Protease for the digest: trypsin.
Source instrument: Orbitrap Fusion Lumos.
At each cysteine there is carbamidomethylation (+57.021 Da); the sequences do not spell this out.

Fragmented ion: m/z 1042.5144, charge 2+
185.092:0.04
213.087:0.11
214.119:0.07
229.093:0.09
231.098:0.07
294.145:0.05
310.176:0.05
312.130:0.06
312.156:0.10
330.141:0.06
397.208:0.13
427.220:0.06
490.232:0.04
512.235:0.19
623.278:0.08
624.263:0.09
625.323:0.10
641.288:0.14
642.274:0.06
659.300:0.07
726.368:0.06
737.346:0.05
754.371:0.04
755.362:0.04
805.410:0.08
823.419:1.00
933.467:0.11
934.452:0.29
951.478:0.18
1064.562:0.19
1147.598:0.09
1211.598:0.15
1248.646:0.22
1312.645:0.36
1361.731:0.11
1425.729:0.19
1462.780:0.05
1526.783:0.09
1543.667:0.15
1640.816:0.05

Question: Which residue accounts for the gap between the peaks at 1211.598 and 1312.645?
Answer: The spacing comes out at 101.047. That corresponds to threonine (T), residue mass 101.048.

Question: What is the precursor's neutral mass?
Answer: The value is 2083.014 Da, the product of (m/z − 1.00728) and 2.

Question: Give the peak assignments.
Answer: 823.419 [y7], 1312.645 [y11], 934.452 [y8-NH3], 1248.646 [y11-CH4SO], 512.235 [y4], 1064.562 [y9], 1425.729 [y12], 951.478 [y8], 1211.598 [y10], 641.288 [b6-H2O], 397.208 [y3], 213.087 [b2-H2O], 1361.731 [y12-CH4SO], 933.467 [y8-H2O], 312.156 [b3-H2O], 625.323 [y5], 229.093 [int(NN)], 1147.598 [y10-CH4SO], 1526.783 [y13], 805.410 [y7-H2O], 231.098 [b2], 214.119 [int(VN)], 659.300 [b6], 312.130 [int(NNT-H2O)], 427.220 [int(PTLD)], 642.274 [b6-NH3], 330.141 [int(NNT)], 726.368 [y6], 1462.780 [y13-CH4SO], 1640.816 [y14], 310.176 [y2], 490.232 [int(TM[+15.9949]IQ)], 754.371 [b7-H2O], 755.362 [b7-NH3]

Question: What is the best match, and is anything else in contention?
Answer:
  ETVNNTLTM[+15.9949]IQPTLDSYK | 0.99

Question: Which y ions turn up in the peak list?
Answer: y2, y3, y4, y5, y6, y7, y8, y9, y10, y11, y12, y13 and y14.

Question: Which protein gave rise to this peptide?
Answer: Protein transport protein SEC23 (EHI_008730, A0A8U0WPW4), residues 571 to 588.

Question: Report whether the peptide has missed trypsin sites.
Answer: No missed cleavages.

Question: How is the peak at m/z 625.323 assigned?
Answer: m/z 625.323 is due to y5, that is, the last 5 residues (LDSYK), charge 1+.